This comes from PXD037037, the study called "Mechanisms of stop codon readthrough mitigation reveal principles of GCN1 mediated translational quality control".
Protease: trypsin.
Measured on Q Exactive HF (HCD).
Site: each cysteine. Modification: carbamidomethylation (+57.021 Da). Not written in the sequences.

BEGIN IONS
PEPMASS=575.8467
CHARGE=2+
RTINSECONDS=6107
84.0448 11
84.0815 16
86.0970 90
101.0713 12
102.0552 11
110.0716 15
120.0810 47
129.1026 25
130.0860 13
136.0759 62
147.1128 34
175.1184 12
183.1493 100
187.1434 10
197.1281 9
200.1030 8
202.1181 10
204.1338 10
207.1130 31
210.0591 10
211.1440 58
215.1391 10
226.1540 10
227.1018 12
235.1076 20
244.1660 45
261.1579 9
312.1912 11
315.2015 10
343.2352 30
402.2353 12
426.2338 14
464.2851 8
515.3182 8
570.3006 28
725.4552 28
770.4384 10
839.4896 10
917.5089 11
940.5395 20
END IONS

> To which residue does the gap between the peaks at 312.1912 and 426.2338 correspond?
The spacing of 114.0426 matches asparagine (N), whose residue mass is 114.0429.

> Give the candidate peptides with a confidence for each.
PLTNPLLSAPK
Probability correct: 99%

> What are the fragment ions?
y1+ +K 147.11; y2+ +P 244.17; y3+ +A 315.20; y4+ +S 402.24; y5+ +L 515.32; y7+ +PL 725.46; y8+ +N 839.49; y9+ +T 940.54; b2+ +PL 211.14; b3+ +T 312.19; b4+ +N 426.23; y1-H2O+ 129.10; y1-NH3+ 130.09; y2-H2O+ 226.15; a2+ 183.15; internal LT-CO 187.14; internal LT-H2O 197.13; internal LT 215.14; immonium K-NH3 84.08; immonium L/I 86.10

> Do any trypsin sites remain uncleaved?
None present.